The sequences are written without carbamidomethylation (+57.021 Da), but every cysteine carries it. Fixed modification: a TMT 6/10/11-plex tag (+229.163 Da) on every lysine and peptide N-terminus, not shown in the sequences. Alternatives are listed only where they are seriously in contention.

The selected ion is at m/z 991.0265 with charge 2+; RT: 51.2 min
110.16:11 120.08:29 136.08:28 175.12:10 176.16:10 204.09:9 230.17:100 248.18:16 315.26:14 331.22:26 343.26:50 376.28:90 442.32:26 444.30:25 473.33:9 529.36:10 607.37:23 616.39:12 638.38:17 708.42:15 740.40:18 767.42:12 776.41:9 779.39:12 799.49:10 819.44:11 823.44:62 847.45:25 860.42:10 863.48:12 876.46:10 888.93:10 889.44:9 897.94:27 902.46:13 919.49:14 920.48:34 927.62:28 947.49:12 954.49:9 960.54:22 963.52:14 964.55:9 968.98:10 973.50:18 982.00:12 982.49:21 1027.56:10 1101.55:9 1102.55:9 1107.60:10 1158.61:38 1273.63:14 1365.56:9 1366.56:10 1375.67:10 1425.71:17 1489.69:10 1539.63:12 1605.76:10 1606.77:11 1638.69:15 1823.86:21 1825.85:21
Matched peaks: [(120.08, "Imm-F"), (136.08, "Imm-Y"), (230.17, "cleaved tag"), (331.22, "b1"), (376.28, "y1"), (444.30, "b2"), (607.37, "b3"), (638.38, "y3"), (708.42, "b4"), (767.42, "y4"), (823.44, "b5"), (863.48, "y5-NH3"), (954.49, "b6"), (982.00, "precursor-H2O++"), (982.49, "precursor-NH3++"), (1027.56, "y6"), (1101.55, "b7"), (1102.55, "b7 M+1"), (1158.61, "y7"), (1273.63, "y8"), (1605.76, "b11"), (1606.77, "b11 M+1")]
Sequence: TLYTDMFIEFDK [secure, 99%]
Elemental formula: C87[13C]8H143N15[15N]2O26S; Cleavages seen: 10 of 11; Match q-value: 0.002

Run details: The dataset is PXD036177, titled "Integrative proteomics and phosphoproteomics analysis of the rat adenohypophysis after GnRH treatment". The sample was obtained from Rattus norvegicus. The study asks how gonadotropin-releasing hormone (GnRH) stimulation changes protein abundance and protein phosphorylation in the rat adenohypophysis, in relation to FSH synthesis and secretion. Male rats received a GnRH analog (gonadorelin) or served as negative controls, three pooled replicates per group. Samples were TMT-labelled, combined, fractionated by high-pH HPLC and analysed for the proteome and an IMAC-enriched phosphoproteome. Sample conditions: material: adenohypophysis; multiplexed conditions: negative control and GnRH (gonadorelin) treated. Proteins were cut into peptides with trypsin. Precursors were fragmented using HCD; instrument: Q Exactive HF.